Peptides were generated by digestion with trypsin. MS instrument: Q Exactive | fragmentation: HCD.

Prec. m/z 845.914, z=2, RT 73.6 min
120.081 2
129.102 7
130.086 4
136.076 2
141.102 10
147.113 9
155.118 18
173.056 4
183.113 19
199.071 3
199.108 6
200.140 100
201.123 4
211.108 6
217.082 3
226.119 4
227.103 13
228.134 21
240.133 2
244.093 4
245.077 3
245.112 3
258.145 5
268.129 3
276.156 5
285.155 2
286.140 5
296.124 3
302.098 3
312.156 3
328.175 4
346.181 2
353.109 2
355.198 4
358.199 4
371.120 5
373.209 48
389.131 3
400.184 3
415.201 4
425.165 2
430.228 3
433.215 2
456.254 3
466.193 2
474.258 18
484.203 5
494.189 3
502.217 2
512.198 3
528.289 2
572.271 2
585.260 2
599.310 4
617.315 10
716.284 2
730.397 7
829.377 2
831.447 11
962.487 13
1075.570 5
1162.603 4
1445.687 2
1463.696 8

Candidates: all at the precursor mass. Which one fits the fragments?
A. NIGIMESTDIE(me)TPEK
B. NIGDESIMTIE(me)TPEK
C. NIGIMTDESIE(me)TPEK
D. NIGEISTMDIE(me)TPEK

NIGDESIMTIE(me)TPEK, labeled B.

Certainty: 90%
Marked peaks: 129.102 is y1-18; 130.086 is y1-17; 147.113 is y1; 173.056 is int GD; 183.113 is int SI-18; 199.071 is int ES-18; 199.108 is int TP; 200.140 is a2; 201.123 is int SI; 211.108 is b2-17; 217.082 is int ES; 227.103 is int PE; 228.134 is b2; 245.077 is int DE; 245.112 is int E(me)T; 258.145 is y2-18; 268.129 is b3-17; 276.156 is y2; 285.155 is b3; 286.140 is int IGD; 302.098 is int GDE; 346.181 is int IMT; 355.198 is y3-18; 358.199 is int TIE(me); 373.209 is y3; 389.131 is int GDES; 400.184 is b4; 433.215 is int SIMT; 474.258 is y4; 512.198 is b5-17; 599.310 is y5-18; 617.315 is y5; 730.397 is y6; 831.447 is y7; 962.487 is y8; 1075.570 is y9; 1162.603 is y10; 1445.687 is y13-18; 1463.696 is y13